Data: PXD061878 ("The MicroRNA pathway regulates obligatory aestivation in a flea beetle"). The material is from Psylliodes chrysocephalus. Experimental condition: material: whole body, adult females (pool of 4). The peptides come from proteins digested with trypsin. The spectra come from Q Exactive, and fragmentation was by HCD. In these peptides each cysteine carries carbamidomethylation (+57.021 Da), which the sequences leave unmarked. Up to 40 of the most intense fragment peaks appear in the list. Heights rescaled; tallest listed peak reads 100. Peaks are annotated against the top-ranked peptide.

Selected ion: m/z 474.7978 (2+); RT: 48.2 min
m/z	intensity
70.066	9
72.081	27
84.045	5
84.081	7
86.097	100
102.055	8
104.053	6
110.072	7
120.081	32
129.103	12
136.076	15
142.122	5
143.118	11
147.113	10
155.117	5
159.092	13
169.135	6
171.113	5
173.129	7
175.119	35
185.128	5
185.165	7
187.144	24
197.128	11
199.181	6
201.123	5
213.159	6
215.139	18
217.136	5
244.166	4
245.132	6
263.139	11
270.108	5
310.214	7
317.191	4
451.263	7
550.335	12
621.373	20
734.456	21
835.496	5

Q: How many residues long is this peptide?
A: 8 residues long.

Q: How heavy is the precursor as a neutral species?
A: The calculation (m/z − 1.00728) × 2 returns 947.581 Da.

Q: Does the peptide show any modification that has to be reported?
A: No, none.

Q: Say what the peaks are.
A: y1 at 175.12 | y3 at 451.26 | y4 at 550.34 | y5 at 621.37 | y6 at 734.46 | y7 at 835.50 | b2 at 215.14 | b2-18 at 197.13 | b3-18 at 310.21 | a2 at 187.14 | internal AV-28 at 143.12 | internal AV at 171.11 | internal LA at 185.13 | internal VL-28 at 185.17 | internal VL at 213.16 | immonium V at 72.08 | immonium L/I at 86.10 | immonium Y at 136.08

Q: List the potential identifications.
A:
1. LTLAVLYR (prob. 99%)